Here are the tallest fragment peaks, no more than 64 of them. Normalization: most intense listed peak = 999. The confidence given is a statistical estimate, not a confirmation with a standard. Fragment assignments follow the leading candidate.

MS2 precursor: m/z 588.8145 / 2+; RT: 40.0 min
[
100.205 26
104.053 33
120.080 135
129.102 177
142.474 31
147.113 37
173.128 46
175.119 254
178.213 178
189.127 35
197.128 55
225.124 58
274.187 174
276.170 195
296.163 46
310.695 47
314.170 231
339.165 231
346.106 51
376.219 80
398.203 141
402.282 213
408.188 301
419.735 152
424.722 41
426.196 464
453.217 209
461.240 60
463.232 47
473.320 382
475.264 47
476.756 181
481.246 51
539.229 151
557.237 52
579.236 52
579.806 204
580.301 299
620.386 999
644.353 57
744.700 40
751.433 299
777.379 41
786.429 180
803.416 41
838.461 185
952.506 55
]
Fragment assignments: [(104.053, "imm M"), (120.080, "imm F"), (175.119, "y1"), (197.128, "a2"), (225.124, "b2"), (274.187, "y2"), (310.695, "y5^2"), (339.165, "b3"), (376.219, "y6^2"), (398.203, "a4"), (402.282, "y3"), (408.188, "b4-H2O"), (419.735, "y7^2"), (426.196, "b4"), (473.320, "y4"), (476.756, "y8^2"), (539.229, "b5-H2O"), (557.237, "b5"), (579.806, "precursor-H2O^2"), (580.301, "precursor-NH3^2"), (620.386, "y5"), (751.433, "y6"), (838.461, "y7"), (952.506, "y8")]
Peptide: [Gln->pyro-Glu]-QLNSMFAKVR, 99%
Elemental formula: C52H85N15O14S; Calculated monoisotopic mass: 1175.6121 Da; Share of listed intensity explained: 73%; Neutral mass: 1175.614 Da; Stretches of unproven order: Q1-L2

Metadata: Recorded for this sample: run type: standard; material: synthetic tryptic peptide pool. Mass spectrometer Orbitrap Fusion ETD, fragmentation HCD. Sample: chemically synthesised peptides.